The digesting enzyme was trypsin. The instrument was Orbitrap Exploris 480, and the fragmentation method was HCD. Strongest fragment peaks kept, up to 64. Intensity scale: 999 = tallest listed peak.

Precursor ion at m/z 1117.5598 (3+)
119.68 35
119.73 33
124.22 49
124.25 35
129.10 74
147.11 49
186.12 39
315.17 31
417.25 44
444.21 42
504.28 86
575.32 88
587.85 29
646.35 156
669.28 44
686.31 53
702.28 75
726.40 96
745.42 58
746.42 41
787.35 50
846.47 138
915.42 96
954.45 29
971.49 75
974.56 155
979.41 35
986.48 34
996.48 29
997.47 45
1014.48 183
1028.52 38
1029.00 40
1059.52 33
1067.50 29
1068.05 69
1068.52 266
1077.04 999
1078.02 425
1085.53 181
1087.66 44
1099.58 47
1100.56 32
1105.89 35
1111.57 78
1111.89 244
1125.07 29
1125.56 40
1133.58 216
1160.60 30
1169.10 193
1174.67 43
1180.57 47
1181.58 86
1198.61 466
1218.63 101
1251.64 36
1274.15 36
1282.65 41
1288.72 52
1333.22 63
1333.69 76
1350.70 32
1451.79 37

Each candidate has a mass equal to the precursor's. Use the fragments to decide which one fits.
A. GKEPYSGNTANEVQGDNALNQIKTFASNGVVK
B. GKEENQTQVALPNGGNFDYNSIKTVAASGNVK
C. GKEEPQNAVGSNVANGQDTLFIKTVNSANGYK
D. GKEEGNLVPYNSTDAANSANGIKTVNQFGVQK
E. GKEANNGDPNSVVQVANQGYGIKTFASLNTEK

Select B (GKEENQTQVALPNGGNFDYNSIKTVAASGNVK). Counting the matched b and y ions gives 3 for A, 30 for B, 4 for C, 4 for D and 3 for E.

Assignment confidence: 0.99
Peak annotations: y(1)-H2O (129.10), y(1) (147.11), b(2) (186.12), b(3) (315.17), y(4) (417.25), b(4) (444.21), y(5) (504.28), y(6) (575.32), y(12) 2+ (587.85), y(7) (646.35), b(6)-NH3 (669.28), b(6) (686.31), y(14) 2+ (726.40), y(8) (745.42), b(7) (787.35), y(9) (846.47), b(8) (915.42), y(19) 2+ (971.49), y(10) (974.56), b(9)-H2O (996.48), b(9)-NH3 (997.47), b(9) (1014.48), y(20) 2+ (1028.52), b(10)-H2O (1067.50), y(21)-NH3 2+ (1068.52), y(21) 2+ (1077.04), b(10) (1085.53), y(11) (1087.66), parent-NH3 3+ (1111.89), y(22)-NH3 2+ (1125.07), y(22) 2+ (1133.58), y(23)-NH3 2+ (1160.60), y(23) 2+ (1169.10), y(12) (1174.67), b(11)-NH3 (1181.58), b(11) (1198.61), y(24) 2+ (1218.63), y(25)-NH3 2+ (1274.15), y(25) 2+ (1282.65), y(13) (1288.72), y(14) (1451.79)